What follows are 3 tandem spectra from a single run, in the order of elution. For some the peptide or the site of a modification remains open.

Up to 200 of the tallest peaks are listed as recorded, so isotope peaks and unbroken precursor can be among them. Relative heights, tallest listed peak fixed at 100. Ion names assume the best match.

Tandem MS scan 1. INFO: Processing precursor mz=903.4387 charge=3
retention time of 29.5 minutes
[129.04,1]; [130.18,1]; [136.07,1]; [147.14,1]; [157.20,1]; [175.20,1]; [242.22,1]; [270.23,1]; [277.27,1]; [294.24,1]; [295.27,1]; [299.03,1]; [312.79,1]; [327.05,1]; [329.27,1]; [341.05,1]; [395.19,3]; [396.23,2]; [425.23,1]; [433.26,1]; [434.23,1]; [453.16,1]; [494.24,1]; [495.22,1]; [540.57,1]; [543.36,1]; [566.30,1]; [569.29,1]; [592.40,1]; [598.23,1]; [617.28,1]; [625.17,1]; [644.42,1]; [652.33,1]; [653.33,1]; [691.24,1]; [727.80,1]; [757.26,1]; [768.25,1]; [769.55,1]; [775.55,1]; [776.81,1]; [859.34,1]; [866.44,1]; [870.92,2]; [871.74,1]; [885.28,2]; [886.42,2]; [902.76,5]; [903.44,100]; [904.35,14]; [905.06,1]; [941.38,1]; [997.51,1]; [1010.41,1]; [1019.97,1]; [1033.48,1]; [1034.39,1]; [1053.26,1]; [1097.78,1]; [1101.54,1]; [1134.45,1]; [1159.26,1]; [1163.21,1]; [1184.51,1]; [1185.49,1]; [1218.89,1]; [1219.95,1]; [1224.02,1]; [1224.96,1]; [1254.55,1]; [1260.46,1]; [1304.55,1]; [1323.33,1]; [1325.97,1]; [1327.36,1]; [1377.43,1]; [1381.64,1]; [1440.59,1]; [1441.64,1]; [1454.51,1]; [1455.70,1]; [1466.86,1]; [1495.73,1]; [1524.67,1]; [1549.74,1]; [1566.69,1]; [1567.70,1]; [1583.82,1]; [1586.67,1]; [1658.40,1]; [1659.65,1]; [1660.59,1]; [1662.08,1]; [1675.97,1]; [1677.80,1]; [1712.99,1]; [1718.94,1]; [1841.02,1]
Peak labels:
| m/z | ion |
|---|---|
| 147.14 | y1 |
| 543.36 | y5 |
| 768.25 | y7 |
| 433.26 | y8²⁺ |
| 691.24 | y12²⁺ |
| 1218.89 | y23²⁺ |
| 270.23 | b2 |
| 136.07 | b2²⁺ |
| 625.17 | b5 |
| 997.51 | b9 |
| 592.40 | b11²⁺ |
| 1254.55 | b12 |
| 1454.51 | b14 |
| 727.80 | b14²⁺ |
| 1159.26 | b22²⁺ |
| 653.33 | y6-H2O |
| 1101.54 | b21-H2O²⁺ |
| 1455.70 | b14 M+1 |
What it could be:
1) RIPEEGEEGADAAEQEEPPKGPELK as its M+3 isotope (prob. 0.90)
2) RIPEEGEEGADAAEQ(deam)EEPPKGPELK as its M+2 isotope (prob. 0.10)
Mods: none; Explained intensity: 4%

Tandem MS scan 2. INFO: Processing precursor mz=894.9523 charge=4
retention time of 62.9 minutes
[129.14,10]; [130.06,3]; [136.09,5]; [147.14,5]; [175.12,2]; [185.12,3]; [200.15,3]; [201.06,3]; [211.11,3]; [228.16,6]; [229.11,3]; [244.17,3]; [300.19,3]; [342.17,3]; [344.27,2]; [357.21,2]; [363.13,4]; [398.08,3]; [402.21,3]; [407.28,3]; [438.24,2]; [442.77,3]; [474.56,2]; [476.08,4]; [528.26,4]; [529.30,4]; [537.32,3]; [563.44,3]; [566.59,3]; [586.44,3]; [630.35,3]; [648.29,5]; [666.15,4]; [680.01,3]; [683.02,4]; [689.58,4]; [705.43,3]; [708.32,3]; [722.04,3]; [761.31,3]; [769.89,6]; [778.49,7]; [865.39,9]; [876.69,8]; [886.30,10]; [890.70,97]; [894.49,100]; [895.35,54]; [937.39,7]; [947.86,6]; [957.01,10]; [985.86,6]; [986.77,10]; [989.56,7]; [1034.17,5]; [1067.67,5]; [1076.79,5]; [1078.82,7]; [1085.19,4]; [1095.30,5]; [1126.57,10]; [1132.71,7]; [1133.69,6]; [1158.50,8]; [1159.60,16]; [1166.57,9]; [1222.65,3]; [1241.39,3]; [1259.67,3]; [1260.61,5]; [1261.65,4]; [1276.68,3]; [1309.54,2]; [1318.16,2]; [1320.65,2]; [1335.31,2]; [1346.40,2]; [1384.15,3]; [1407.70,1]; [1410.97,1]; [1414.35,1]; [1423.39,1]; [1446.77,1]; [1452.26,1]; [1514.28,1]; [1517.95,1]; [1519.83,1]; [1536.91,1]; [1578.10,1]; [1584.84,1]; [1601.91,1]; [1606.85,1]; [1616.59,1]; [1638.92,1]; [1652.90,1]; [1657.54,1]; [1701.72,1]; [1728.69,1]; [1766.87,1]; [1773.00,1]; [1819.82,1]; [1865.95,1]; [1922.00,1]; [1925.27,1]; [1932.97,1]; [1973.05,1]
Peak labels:
| m/z | ion |
|---|---|
| 147.14 | y1 |
| 363.13 | y3 |
| 476.08 | y4 |
| 563.44 | y5 |
| 1166.57 | y10 |
| 1922.00 | y16 |
| 1126.57 | y29³⁺ |
| 200.15 | b2 |
| 342.17 | b4 |
| 708.32 | b7 |
| 778.49 | b14²⁺ |
| 1085.19 | b19²⁺ |
| 1241.39 | b22²⁺ |
| 129.14 | y1-H2O |
| 1276.68 | y11-H2O |
| 1222.65 | y21-H2O²⁺ |
| 1132.71 | b20-H2O²⁺ |
What it could be:
1) QAAAHNDHLRDVLNVQEQELKAEFQQSLSEK as its M+1 isotope (prob. 0.98)
Mods: none; Explained intensity: 13%

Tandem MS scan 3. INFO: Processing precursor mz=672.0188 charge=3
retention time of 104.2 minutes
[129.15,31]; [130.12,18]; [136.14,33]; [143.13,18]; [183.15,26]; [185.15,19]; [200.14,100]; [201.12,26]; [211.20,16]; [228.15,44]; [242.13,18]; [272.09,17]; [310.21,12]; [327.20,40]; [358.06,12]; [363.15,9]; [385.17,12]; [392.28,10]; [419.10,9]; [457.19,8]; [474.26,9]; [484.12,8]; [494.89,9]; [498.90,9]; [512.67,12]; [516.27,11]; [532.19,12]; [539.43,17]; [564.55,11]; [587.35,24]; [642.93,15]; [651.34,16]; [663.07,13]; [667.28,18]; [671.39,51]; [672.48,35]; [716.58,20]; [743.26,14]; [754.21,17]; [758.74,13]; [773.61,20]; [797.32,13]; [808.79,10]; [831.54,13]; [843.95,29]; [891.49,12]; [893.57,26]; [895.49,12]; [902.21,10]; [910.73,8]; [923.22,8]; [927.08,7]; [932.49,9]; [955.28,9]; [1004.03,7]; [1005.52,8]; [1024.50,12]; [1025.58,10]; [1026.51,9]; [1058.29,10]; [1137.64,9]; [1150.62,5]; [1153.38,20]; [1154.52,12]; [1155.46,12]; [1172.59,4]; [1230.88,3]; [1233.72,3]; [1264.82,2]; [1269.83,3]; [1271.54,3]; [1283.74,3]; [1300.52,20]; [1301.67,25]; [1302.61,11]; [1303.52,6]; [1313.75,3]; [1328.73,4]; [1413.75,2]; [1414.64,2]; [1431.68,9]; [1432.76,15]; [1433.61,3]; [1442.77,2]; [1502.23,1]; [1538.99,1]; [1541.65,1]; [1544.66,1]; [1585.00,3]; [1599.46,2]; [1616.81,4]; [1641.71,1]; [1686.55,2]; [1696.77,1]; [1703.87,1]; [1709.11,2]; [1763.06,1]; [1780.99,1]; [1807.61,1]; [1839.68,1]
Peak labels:
| m/z | ion |
|---|---|
| 392.28 | y4 |
| 667.28 | y6 |
| 895.49 | y8 |
| 1024.50 | y9 |
| 512.67 | y9²⁺ |
| 1153.38 | y10 |
| 385.17 | y10³⁺ |
| 1300.52 | y11 |
| 1431.68 | y12 |
| 716.58 | y12²⁺ |
| 1544.66 | y13 |
| 808.79 | y14²⁺ |
| 843.95 | y15²⁺ |
| 893.57 | y16²⁺ |
| 228.15 | b2 |
| 327.20 | b3 |
| 129.15 | y1-H2O |
| 1413.75 | y12-H2O |
| 1414.64 | y12-NH3 |
| 211.20 | b2-NH3 |
| 310.21 | b3-NH3 |
| 1328.73 | b12-H2O |
| 200.14 | a2 |
| 539.43 | y5 or y14³⁺ |
| 1154.52 | y10 M+1 |
What it could be:
1) NLVAAIMFEEVEKFTGSK as its M+1 isotope (prob. 0.50)
2) NLVAALMFEEVEKFTGSK as its M+1 isotope (prob. 0.50)

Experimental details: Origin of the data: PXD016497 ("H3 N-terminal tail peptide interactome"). Sampled organism(s): Xenopus laevis. Cleavage enzyme: trypsin. Setup: Orbitrap Fusion, HCD. Expect fragment mass errors of up to 0.5 m/z.